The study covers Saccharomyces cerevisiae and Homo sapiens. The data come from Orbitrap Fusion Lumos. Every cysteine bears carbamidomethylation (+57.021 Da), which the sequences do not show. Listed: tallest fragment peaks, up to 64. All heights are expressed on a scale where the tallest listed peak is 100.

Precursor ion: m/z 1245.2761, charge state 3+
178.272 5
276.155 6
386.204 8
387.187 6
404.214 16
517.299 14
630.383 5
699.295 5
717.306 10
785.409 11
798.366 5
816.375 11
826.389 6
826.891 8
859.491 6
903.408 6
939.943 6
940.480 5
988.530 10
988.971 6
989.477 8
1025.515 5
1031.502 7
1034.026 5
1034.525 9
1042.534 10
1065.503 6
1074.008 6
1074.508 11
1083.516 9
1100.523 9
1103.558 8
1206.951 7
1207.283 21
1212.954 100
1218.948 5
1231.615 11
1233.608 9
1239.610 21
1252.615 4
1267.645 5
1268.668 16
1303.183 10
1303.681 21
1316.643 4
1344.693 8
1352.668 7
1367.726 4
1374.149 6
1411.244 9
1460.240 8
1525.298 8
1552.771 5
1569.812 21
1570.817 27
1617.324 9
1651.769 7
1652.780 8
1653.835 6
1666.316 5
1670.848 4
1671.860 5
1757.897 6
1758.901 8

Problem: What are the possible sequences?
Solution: SGSVEQEVSKS[+79.9663]PTRVPEVSTPQLQDEQTLIQEK (confidence 98%)

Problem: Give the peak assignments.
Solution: 276.155 = y2+; 386.204 = y3-H2O+; 387.187 = y3-NH3+; 404.214 = y3+; 517.299 = y4+; 630.383 = y5+; 699.295 = b7-H2O+; 717.306 = b7+; 785.409 = y13++; 798.366 = b8-H2O+; 816.375 = b8+; 826.389 = b15++; 826.891 = b15++ isotope; 859.491 = y7+; 903.408 = b9+; 988.530 = y8+; 988.971 = b18++; 989.477 = b18++ isotope; 1031.502 = b10+; 1034.026 = b20-H3PO4++; 1034.525 = b20-H3PO4++ isotope; 1074.008 = b20-H2O++; 1074.508 = b20-NH3++; 1100.523 = b11-H3PO4+; 1103.558 = y9+; 1231.615 = y10+; 1239.610 = p-NH3+++; 1268.668 = y22++; 1303.183 = y23-H3PO4++; 1303.681 = y23-H3PO4++ isotope; 1344.693 = y11+; 1569.812 = y13+; 1570.817 = y13+ isotope; 1651.769 = b15+; 1652.780 = b15+ isotope; 1653.835 = y14-NH3+; 1670.848 = y14+; 1671.860 = y14+ isotope; 1757.897 = y15+; 1758.901 = y15+ isotope